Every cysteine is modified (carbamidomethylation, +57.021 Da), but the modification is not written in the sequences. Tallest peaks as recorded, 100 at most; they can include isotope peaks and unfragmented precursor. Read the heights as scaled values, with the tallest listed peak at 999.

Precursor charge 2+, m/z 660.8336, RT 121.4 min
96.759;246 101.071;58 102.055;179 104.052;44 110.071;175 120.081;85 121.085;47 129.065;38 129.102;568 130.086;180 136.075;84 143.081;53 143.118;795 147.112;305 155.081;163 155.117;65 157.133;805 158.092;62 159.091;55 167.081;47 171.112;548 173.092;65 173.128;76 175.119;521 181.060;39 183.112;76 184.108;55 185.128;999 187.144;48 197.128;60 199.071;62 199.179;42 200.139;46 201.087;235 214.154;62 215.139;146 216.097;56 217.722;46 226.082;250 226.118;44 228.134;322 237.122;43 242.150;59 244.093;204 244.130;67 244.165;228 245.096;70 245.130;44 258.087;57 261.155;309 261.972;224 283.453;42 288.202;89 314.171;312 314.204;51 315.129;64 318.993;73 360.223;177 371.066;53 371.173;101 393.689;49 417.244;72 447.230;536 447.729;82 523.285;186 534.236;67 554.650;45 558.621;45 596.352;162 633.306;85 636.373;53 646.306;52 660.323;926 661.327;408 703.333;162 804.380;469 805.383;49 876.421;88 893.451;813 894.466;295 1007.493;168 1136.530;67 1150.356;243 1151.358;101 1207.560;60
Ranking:
1. IAENPCIYVNK [99%]
Mods: only the fixed ones
Theoretical neutral mass: 1319.6544 Da
Matched intensity: 41%
Backbone bonds with an ion: 8 of 10
Source protein: DNA-directed RNA polymerase subunit (TRIADDRAFT_19600, B3RJJ7)
Residues the ladder does not order: I1-A2, P5-C6
Fragment assignments: y1 147.112, y2 261.155, y3 360.223, y4 523.285, y5 636.373, y7 893.451, y7 2+ 447.230, y8 1007.493, y9 1136.530, b2 185.128, b3 314.171, y1-H2O 129.102, y1-NH3 130.086, y2-NH3 244.130, y7-NH3 876.421, a2 157.133, AEN internal 315.129, PCI internal 371.173, PCIY internal 534.236, PCIYV internal 633.306, imm(E) 102.055, imm(Y) 136.075, y7 2+ 13C 447.729

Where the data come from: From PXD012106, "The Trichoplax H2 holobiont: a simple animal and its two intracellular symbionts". The biological source of the sample is Trichoplax sp. H2. Conditions of this sample: material: whole animals. Digest: trypsin. Fragmentation was carried out by HCD, with Q Exactive as the instrument.